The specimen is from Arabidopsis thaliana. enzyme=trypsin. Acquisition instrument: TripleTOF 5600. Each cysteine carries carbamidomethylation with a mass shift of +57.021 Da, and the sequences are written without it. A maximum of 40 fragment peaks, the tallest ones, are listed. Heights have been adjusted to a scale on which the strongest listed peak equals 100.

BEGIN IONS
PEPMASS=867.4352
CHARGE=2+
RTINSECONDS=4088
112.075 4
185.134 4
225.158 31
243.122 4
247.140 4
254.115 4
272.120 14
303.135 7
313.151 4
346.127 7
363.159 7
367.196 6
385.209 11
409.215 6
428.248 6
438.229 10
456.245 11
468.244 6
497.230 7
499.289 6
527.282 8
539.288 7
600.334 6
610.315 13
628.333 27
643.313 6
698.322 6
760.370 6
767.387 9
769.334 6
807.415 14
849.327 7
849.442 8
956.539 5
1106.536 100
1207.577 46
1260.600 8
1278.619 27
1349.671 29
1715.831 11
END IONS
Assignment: EAALAATPSDSPTIFDK
How sure: secure, 99%
Theoretical neutral mass: 1732.8519 Da
Mass error: +2.2 ppm
Backbone bonds with an ion: 8 of 16
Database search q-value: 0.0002
Annotation: {"1106.536": "y10", "1207.577": "y11", "1349.671": "y13", "1278.619": "y12", "628.333": "b7", "807.415": "y7", "272.120": "b3", "610.315": "b7-H2O", "385.209": "b4", "456.245": "b5", "438.229": "b5-H2O", "767.387": "y15²⁺", "1260.600": "y12-H2O", "527.282": "b6", "428.248": "a5", "367.196": "b4-H2O", "409.215": "y3", "499.289": "a6", "600.334": "a7", "254.115": "b3-H2O"}